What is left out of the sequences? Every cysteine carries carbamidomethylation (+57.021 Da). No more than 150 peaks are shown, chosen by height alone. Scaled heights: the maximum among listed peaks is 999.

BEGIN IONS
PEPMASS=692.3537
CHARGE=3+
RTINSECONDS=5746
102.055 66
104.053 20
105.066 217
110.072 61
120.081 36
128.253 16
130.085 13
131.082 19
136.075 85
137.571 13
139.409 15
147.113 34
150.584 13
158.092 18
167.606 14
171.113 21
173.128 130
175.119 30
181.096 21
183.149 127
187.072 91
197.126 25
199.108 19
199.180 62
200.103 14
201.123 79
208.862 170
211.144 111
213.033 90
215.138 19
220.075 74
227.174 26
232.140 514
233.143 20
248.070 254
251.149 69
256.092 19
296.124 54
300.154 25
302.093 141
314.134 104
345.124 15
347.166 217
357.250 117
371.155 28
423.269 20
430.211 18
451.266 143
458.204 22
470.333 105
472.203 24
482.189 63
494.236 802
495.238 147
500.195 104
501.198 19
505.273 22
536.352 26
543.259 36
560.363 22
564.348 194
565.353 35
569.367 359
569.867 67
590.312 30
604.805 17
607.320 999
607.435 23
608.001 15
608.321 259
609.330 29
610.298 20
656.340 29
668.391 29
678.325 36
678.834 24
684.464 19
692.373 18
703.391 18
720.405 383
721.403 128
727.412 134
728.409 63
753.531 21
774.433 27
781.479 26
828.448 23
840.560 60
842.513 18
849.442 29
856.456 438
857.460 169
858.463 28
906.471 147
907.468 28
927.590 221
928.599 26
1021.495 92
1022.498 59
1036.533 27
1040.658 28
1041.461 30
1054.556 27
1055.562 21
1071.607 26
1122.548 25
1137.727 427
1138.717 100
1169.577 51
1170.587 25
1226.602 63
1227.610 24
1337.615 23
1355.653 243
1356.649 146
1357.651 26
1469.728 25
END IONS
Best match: SIIHLYEPTDGEIIFDGR
Confidence in the match: high, 99%
Other contenders: n/a
Mods: none
Elemental formula: C94H143N23O30
Precursor error: +1.0 ppm
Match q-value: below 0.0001
Annotation: y1 (175.119) | y2 (232.140) | y3 (347.166) | y4 (494.236) | y5 (607.320) | y6 (720.405) | y7 (849.442) | y8 (906.471) | y9 (1021.495) | y10 (1122.548) | y11(2+) (610.298) | b2 (201.123) | b4 (451.266) | b5 (564.348) | b6 (727.412) | b7 (856.456) | b9 (1054.556) | b10 (1169.577) | b11 (1226.602) | b12 (1355.653) | b12(2+) (678.325) | y1-17 (158.092) | b9-18 (1036.533) | b11-18(2+) (604.805) | a2 (173.128) | a4 (423.269) | a5 (536.352) | internal PT-28 (171.113) | internal PT-18 (181.096) | internal GE (187.072) | internal PT (199.108) | internal II-28 (199.180) | internal II (227.174) | internal IH (251.149) | internal PTD-18 (296.124) | internal GEI (300.154) | internal PTD (314.134) | internal PTDG (371.155) | internal PTDGE (500.195) | internal HLYE (543.259) | Imm-E (102.055) | Imm-H (110.072) | Imm-F (120.081) | Imm-Y (136.075) | y2 iso1 (233.143) | y4 iso1 (495.238) | internal PTDGE iso1 (501.198) | b5 iso1 (565.353) | y5 iso1 (608.321) | y5 iso2 (609.330) | y6 iso1 (721.403) | b6 iso1 (728.409) | b7 iso1 (857.460) | b7 iso2 (858.463) | y8 iso1 (907.468) | y9 iso1 (1022.498) | b9 iso1 (1055.562) | b10 iso1 (1170.587) | b11 iso1 (1227.610) | b12 iso1 (1356.649) | b12 iso2 (1357.651)

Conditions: Recorded for this sample: organism: Liquorilactobacillus hordei; strain: TMW 1.1822; material: whole culture cells; treatment: none (single culture); time: 10 hour; medium: water kefir medium. The digesting enzyme was trypsin. Mass spectrometer: Q Exactive HF. Fragmentation method: HCD.